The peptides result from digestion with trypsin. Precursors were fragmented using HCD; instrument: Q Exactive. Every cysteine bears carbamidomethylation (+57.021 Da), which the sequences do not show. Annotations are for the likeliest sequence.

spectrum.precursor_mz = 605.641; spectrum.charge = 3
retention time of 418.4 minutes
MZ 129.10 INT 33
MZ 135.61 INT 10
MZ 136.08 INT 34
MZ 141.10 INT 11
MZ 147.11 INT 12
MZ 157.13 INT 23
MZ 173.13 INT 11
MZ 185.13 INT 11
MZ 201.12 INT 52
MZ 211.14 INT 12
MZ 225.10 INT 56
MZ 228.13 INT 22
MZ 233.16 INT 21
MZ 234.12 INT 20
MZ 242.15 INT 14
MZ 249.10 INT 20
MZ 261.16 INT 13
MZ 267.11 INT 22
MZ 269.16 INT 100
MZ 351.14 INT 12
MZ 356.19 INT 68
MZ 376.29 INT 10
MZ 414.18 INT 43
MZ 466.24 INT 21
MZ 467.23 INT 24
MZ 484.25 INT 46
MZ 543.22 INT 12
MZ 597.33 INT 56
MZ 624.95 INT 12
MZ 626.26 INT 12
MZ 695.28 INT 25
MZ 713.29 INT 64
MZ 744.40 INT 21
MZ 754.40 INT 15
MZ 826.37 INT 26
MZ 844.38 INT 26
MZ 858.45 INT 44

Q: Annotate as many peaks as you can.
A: 269.16: y2 | 356.19: y3 | 713.29: b6-H2O | 597.33: y5 | 225.10: internal SH | 201.12: internal SL | 484.25: y4 | 858.45: y7 | 414.18: b3 | 844.38: b7 | 826.37: b7-H2O | 467.23: y4-NH3 | 267.11: b2 | 228.13: internal LN | 744.40: y6 | 233.16: internal FL-CO | 466.24: y4-H2O | 249.10: b2-H2O | 242.15: internal LQ | 261.16: internal FL | 543.22: b4 | 626.26: b5-H2O | 173.13: internal SL-CO

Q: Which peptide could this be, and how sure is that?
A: EHFETSLLNFLQSHL (99%)

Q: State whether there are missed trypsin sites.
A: None were missed.

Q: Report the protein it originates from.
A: Uncharacterized protein (TRIADDRAFT_24254, B3RU11, Trichoplax adhaerens), residues 855 to 869.

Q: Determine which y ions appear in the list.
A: y2, y3, y4, y5, y6 and y7.